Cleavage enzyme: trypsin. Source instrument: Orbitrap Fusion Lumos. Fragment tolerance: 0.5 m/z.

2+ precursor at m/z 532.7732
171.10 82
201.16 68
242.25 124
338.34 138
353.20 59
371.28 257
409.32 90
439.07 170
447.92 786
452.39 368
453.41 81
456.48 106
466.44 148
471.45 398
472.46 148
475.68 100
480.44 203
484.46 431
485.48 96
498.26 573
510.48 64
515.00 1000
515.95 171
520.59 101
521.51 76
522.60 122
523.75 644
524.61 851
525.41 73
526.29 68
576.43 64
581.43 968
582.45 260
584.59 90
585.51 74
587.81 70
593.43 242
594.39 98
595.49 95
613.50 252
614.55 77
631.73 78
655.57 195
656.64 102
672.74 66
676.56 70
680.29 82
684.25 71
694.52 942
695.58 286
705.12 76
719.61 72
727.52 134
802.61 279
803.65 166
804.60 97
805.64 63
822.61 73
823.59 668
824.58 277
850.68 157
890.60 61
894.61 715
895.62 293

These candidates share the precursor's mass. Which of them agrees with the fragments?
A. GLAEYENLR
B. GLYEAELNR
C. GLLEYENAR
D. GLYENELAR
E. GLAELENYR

The peptide is GLAELENYR (E). The b and y ion matches total 8 for A, 4 for B, 6 for C, 4 for D and 14 for E.

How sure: 99%
Ion assignments:
y4	581.43
y5	694.52
y7 2+	447.92
y7	894.61
y6	823.59
p-H2O 2+	523.75
b5	484.46
y3	452.39
y7 13C	895.62
y5 13C	695.58
y6 13C	824.58
y4 13C	582.45
b4	371.28
b6	613.50
b5-H2O	466.44
y2	338.34
b7	727.52
b3	242.25
a5	456.48
b5 13C	485.48
y3 13C	453.41
b6 13C	614.55
y5-H2O	676.56
b8	890.60
b4-H2O	353.20